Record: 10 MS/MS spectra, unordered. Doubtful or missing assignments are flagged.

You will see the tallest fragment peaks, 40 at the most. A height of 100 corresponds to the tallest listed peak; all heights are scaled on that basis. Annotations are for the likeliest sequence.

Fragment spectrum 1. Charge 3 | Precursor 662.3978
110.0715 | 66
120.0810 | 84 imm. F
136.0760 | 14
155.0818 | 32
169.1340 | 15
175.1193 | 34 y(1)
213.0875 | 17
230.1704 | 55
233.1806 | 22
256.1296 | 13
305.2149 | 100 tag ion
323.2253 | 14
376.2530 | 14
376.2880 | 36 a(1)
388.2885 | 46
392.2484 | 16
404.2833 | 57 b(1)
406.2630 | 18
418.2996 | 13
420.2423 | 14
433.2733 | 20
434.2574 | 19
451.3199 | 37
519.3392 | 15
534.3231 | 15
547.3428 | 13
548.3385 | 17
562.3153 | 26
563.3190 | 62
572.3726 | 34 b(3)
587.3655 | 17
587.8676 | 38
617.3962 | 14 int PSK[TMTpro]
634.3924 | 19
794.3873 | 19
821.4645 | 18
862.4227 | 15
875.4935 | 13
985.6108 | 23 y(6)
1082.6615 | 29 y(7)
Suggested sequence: [TMTpro]-VPAPFSPPPSK[TMTpro]PR
Match confidence: probable
Modifications: a TMTpro tag on the N-terminus and a TMTpro tag on K11
Chemical formula: C81[13C]14H151N19[15N]4O22
Matched intensity: 36%
Source protein: NHS-like protein 3 (NHSL3, Q9P206)

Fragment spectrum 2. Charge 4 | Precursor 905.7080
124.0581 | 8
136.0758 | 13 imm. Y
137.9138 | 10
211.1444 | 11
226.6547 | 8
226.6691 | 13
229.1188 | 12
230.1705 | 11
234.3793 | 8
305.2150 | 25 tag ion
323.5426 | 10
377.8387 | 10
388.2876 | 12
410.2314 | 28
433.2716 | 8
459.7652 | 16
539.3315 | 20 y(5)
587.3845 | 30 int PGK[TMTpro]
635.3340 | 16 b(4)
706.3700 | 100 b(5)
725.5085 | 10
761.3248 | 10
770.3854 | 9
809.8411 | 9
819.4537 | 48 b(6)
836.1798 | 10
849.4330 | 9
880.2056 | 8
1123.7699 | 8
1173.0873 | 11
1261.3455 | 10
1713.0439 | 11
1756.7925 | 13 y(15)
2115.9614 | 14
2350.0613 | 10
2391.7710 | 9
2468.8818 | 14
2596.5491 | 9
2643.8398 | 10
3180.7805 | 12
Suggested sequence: [TMTpro]-SGDAAIVEMVPGK[TMTpro]PMC[Methylthio]VESFSQYPPLGR
Match confidence: possible

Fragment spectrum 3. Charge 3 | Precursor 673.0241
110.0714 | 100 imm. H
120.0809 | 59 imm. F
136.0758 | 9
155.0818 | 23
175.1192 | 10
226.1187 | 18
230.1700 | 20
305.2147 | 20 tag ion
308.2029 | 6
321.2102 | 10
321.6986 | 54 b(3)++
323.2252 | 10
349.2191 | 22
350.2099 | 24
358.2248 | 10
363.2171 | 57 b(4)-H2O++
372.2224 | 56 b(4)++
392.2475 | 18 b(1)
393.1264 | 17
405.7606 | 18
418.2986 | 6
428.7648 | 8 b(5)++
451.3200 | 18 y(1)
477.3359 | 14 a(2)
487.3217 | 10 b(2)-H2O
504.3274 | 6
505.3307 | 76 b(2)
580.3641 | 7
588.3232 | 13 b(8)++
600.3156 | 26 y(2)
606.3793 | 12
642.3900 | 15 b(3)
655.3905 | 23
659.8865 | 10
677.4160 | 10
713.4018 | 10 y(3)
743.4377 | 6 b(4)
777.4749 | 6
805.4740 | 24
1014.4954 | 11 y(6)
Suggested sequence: [TMTpro]-SLHTLFGDELC[Methylthio]K[TMTpro]
Match confidence: confident
Modifications: a TMTpro tag on the N-terminus, methylthio (MMTS) blocking on C11 and a TMTpro tag on K12
Chemical formula: C77[13C]14H147N17[15N]4O25S2
Matched intensity: 65%
Source protein: Albumin (ALB, P02769)

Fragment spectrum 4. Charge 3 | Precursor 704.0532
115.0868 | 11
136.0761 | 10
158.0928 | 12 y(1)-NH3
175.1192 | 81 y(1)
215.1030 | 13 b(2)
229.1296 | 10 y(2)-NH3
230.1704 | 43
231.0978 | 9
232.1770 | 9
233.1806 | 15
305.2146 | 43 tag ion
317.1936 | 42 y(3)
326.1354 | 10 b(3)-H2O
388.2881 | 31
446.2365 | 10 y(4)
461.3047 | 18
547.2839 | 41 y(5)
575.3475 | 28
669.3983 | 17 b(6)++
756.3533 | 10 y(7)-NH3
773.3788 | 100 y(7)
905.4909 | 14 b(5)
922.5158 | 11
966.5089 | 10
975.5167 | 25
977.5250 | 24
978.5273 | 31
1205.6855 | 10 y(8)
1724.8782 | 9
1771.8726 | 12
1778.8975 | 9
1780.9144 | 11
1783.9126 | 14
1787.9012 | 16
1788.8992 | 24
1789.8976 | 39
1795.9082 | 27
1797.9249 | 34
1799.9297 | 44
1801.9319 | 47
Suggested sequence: [Acetyl]-ATEEK[TMTpro]K[TMTpro]PETEAAR
Match confidence: confident
Modifications: acetylation on the N-terminus, a TMTpro tag on K5 and a TMTpro tag on K6
Chemical formula: C78[13C]14H154N20[15N]4O31
Matched intensity: 42%
Source protein: WD repeat-containing protein 5 (WDR5, P61964)

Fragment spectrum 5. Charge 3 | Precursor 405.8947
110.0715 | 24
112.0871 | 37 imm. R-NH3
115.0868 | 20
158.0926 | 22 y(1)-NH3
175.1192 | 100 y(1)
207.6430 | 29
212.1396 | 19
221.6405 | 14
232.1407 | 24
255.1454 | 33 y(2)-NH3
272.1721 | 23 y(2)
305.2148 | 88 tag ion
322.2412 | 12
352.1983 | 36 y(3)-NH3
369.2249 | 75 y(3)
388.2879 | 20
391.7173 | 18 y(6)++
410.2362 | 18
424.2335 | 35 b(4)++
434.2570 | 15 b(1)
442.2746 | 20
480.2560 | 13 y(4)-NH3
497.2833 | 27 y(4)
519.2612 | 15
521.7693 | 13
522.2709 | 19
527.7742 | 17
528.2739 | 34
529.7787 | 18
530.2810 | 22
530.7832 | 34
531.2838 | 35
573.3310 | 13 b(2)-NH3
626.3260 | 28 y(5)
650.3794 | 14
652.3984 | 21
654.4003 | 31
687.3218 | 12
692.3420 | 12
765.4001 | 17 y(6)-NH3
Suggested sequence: [TMTpro]-EREQPPR
Match confidence: confident
Modifications: a TMTpro tag on the N-terminus
Chemical formula: C45[13C]7H87N15[15N]2O16
Matched intensity: 54%

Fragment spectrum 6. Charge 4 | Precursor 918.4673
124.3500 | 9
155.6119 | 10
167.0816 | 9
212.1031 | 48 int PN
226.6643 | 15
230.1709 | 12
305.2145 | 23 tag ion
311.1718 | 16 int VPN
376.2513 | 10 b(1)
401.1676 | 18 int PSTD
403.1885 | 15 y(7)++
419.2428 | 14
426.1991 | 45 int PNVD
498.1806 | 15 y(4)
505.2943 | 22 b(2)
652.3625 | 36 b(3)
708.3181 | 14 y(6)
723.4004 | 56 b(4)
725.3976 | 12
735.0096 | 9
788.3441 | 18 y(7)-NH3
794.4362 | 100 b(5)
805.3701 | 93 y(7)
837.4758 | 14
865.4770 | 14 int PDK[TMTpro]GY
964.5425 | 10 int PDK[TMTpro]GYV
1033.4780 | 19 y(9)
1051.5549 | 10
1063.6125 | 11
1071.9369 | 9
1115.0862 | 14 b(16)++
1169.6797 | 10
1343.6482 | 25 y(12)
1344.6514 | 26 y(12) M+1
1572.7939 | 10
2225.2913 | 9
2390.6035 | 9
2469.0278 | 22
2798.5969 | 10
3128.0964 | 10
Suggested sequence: [TMTpro]-AEFAAPSTDAPDK[TMTpro]GYVVPNVDLPPLC[Methylthio]SSR
Match confidence: probable
Modifications: a TMTpro tag on the N-terminus, a TMTpro tag on K13 and methylthio (MMTS) blocking on C26
Chemical formula: C150[13C]14H258N36[15N]4O50S2
Matched intensity: 75%
Source protein: Exosome complex component RRP43 (EXOSC8, Q96B26)

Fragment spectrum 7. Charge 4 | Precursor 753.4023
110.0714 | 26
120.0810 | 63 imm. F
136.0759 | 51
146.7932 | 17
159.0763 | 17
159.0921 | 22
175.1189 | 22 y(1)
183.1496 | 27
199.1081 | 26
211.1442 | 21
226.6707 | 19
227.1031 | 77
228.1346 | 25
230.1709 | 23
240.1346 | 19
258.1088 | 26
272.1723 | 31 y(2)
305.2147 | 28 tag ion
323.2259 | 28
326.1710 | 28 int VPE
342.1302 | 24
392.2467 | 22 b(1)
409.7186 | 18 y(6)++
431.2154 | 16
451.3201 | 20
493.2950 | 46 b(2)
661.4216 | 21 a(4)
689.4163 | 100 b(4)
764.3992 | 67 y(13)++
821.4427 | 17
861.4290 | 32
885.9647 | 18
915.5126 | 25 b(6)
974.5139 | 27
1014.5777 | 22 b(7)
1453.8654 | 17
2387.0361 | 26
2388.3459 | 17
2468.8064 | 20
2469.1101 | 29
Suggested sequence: [TMTpro]-STPVPEVVQELPLTSPVDDFRQPR
Match confidence: probable
Modifications: a TMTpro tag on the N-terminus
Chemical formula: C128[13C]7H217N33[15N]2O42
Matched intensity: 42%
Source protein: Occludin (OCLN, Q16625)

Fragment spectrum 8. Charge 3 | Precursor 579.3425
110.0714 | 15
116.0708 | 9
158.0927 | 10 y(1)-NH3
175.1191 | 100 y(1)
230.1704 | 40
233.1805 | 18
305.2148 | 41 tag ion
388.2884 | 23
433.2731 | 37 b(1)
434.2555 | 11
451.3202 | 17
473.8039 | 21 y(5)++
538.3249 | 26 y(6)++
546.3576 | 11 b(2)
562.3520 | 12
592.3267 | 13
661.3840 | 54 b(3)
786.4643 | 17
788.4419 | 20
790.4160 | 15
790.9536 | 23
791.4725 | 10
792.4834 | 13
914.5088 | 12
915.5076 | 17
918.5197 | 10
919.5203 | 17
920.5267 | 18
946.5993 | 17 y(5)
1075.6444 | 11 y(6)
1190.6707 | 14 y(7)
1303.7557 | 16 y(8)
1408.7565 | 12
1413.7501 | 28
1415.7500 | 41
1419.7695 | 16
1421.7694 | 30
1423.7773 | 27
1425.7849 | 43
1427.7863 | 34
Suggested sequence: [TMTpro]-QLDEPK[TMTpro]LER
Match confidence: confident
Modifications: a TMTpro tag on the N-terminus and a TMTpro tag on K6
Chemical formula: C64[13C]14H132N16[15N]4O23
Matched intensity: 39%
Source protein: Eukaryotic translation initiation factor 4B (EIF4B, P23588)

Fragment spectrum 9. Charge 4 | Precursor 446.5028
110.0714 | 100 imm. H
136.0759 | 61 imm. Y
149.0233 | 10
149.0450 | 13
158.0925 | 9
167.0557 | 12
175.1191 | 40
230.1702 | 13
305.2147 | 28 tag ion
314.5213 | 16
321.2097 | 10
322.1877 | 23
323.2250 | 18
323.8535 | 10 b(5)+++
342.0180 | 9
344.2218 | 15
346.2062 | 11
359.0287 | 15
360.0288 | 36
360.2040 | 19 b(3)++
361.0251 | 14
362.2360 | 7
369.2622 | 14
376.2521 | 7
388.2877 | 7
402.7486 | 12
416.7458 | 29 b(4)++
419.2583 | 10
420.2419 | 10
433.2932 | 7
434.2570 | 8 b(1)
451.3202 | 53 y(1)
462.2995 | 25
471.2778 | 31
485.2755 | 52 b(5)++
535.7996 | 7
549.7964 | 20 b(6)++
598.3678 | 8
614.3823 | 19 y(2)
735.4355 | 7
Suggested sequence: [TMTpro]-ERELHEAYK[TMTpro]
Match confidence: confident
Modifications: a TMTpro tag on the N-terminus and a TMTpro tag on K9
Chemical formula: C67[13C]14H129N17[15N]4O23
Matched intensity: 49%
Source protein: LIM and calponin homology domains-containing protein 1 (LIMCH1, Q9UPQ0)

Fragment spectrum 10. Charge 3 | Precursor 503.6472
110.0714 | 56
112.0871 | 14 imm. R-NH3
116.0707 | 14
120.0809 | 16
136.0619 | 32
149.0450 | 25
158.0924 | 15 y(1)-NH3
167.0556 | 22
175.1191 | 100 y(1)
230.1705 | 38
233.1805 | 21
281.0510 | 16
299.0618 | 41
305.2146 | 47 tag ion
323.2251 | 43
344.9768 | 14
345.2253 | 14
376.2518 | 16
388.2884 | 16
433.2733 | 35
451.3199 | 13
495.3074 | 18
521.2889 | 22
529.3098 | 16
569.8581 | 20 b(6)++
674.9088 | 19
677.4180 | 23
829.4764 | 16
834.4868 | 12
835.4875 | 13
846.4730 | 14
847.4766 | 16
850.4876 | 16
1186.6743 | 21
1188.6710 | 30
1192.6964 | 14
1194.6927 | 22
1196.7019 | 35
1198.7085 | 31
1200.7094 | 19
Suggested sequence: [TMTpro]-LK[TMTpro]SGSGPVR
Match confidence: probable
Modifications: a TMTpro tag on the N-terminus and a TMTpro tag on K2
Chemical formula: C54[13C]14H119N15[15N]4O18
Matched intensity: 20%
Source protein: Nucleoplasmin-3 (NPM3, O75607)

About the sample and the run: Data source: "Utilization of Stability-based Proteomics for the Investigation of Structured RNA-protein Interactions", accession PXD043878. Sample organism: Homo sapiens. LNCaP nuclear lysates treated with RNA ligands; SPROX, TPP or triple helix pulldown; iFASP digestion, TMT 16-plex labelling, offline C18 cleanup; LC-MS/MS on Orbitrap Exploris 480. Experimental condition: strain: LNCaP; material: nuclear lysate. The digest was prepared with trypsin. Mass spectrometer Orbitrap Exploris 480, fragmentation HCD.